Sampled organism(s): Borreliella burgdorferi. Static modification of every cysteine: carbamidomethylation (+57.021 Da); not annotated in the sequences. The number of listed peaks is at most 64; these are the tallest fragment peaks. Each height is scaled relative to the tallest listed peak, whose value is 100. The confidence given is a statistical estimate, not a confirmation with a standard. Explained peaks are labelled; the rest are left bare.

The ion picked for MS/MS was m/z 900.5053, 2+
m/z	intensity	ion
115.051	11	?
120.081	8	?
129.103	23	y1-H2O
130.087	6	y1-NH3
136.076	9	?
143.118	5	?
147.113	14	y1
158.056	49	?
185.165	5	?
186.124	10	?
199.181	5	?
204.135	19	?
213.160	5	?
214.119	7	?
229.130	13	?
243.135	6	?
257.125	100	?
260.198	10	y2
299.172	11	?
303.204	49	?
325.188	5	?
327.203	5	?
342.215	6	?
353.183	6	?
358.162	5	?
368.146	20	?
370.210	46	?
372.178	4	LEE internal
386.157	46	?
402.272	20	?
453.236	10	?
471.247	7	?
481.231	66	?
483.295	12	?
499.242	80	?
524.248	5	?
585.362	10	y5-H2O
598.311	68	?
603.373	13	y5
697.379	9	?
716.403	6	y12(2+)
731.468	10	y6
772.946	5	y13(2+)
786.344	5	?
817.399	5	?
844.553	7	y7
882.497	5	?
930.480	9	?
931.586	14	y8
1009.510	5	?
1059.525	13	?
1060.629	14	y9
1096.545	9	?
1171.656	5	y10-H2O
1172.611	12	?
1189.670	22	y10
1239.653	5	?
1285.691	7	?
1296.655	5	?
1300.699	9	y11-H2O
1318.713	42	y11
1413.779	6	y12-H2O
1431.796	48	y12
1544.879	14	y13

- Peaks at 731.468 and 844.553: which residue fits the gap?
  The residue mass of leucine or isoleucine (L/I) is 113.084, which matches the gap of 113.085.

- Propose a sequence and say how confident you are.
  1) [Acetyl]-NVILEEESLKTELLK (confidence 99%)